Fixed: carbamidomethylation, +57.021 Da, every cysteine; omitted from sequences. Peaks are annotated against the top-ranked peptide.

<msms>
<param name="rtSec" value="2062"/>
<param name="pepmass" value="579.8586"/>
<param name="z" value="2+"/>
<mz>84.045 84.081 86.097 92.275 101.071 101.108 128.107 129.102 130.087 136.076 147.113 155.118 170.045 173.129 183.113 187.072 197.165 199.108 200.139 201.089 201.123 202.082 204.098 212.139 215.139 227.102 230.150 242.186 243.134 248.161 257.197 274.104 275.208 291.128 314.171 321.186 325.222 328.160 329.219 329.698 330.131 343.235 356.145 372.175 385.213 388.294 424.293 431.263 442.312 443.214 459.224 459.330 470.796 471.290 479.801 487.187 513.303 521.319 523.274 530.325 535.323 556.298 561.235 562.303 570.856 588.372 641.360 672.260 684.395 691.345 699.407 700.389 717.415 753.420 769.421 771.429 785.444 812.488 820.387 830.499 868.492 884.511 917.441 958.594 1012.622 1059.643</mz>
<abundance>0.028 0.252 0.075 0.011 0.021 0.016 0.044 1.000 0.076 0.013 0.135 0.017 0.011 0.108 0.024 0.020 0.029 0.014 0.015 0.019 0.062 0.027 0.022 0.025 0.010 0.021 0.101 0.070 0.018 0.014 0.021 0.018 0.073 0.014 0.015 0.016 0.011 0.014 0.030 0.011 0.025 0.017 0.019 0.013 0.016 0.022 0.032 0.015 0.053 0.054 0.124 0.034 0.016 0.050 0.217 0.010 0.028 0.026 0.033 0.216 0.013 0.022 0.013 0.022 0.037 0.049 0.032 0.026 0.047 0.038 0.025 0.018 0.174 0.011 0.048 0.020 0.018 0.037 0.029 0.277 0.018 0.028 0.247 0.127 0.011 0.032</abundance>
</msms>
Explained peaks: [(147.113, "y(1) +K"), (275.208, "y(2) +K"), (388.294, "y(3) +L"), (459.330, "y(4) +A"), (588.372, "y(5) +E"), (717.415, "y(6) +E"), (830.499, "y(7) +I"), (958.594, "y(8) +K"), (479.801, "y(8)++"), (1059.643, "y(9) +T"), (530.325, "y(9)++"), (201.123, "b(2) +VT"), (329.219, "b(3) +K"), (700.389, "b(6) +IEE"), (771.429, "b(7) +A"), (884.511, "b(8) +L"), (129.102, "y(1)-H2O"), (130.087, "y(1)-NH3"), (257.197, "y(2)-H2O"), (699.407, "y(6)-H2O"), (812.488, "y(7)-H2O"), (470.796, "y(8)-H2O++"), (471.290, "y(8)-NH3++"), (521.319, "y(9)-H2O++"), (183.113, "b(2)-H2O"), (424.293, "b(4)-H2O"), (753.420, "b(7)-H2O"), (173.129, "a(2)"), (570.856, "prec-H2O++"), (201.089, "EA internal"), (212.139, "TK-H2O internal"), (215.139, "IE-CO internal"), (230.150, "TK internal"), (243.134, "IE internal"), (314.171, "EAL internal"), (325.222, "TKI-H2O internal"), (330.131, "EEA internal"), (343.235, "TKI internal"), (372.175, "IEE internal"), (443.214, "IEEA internal"), (84.045, "Imm-E-H2O"), (84.081, "Imm-K-NH3"), (86.097, "Imm-L/I"), (101.108, "Imm-K")]
Shortlist:
- VTKIEEALKK	99%
Elemental formula: C52H95N13O16
Calculated mass: 1157.7020 Da
Error: +0.6 ppm
Intensity explained: 74%
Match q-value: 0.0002
From protein: Putative lipoprotein (PBR_1964, D8DWD4)
Protein positions: 159-168
Species: Segatella baroniae
Observed mass: 1157.703 Da
Likely interfering peptide: IKPEEMGQVK/2 at m/z 579.81, with b(2) 242.186, y(4) 431.263, y(5) 562.303, y(6) 691.345, y(7) 820.387, y(8) 917.441

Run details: Organism of origin: Segatella baroniae B14. Conditions of this sample: strain: B14; material: cells; medium: M2-B. Peptides were produced with trypsin as the protease. Instrument: Q Exactive HF; fragmentation: HCD.